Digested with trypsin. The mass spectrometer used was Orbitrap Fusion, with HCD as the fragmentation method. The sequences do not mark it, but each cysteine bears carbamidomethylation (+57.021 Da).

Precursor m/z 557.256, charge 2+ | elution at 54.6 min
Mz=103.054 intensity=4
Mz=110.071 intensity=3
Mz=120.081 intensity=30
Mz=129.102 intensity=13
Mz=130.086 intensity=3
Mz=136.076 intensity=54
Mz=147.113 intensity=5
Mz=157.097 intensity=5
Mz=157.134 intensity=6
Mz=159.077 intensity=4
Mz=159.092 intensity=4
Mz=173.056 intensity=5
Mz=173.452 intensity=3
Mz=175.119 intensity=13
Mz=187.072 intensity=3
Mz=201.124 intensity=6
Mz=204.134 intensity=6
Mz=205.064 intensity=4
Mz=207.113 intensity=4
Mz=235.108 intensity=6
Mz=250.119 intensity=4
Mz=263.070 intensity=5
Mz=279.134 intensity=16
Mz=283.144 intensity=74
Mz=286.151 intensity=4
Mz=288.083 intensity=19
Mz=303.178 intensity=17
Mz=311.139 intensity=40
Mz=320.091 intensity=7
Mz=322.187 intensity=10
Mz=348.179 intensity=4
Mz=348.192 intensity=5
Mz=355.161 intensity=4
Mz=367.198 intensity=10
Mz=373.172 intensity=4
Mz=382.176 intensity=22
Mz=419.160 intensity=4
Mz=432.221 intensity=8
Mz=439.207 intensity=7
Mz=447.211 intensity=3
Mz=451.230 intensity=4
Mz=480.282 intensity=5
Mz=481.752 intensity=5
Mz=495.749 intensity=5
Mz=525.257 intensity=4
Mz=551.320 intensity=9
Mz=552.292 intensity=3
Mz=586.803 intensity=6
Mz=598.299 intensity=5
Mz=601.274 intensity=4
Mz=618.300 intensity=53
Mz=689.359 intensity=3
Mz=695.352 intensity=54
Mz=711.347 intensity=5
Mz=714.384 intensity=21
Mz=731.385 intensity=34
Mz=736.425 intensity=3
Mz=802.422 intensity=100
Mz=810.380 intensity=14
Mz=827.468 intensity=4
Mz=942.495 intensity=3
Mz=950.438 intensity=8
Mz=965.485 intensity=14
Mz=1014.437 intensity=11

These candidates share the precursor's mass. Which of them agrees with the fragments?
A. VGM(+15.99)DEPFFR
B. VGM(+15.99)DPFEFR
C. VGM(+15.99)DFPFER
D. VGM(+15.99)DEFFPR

B, peptide VGM(+15.99)DPFEFR. Matching the b and y ions to the spectrum gives 8 for A, 10 for B, 8 for C and 7 for D.

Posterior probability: 99%
Fragment ions: 120.08 -> F immonium; 129.10 -> a2+; 157.10 -> b2+; 175.12 -> y1+; 320.09 -> internal-GM(+15.99)D; 322.19 -> y2+; 348.18 -> y5++; 355.16 -> b4-CH4SO+; 419.16 -> b4+; 451.23 -> y3+; 525.26 -> p-CH4SO++; 598.30 -> y4+; 695.35 -> y5+; 810.38 -> y6+; 950.44 -> y8-CH4SO+; 1014.44 -> y8+
Likely interfering peptide: FYAIWEQR [z=2] - 303.18 -> y2+; 311.14 -> b2+; 382.18 -> b3+; 432.22 -> y3+; 618.30 -> y4+; 731.39 -> y5+; 802.42 -> y6+; 965.49 -> y7+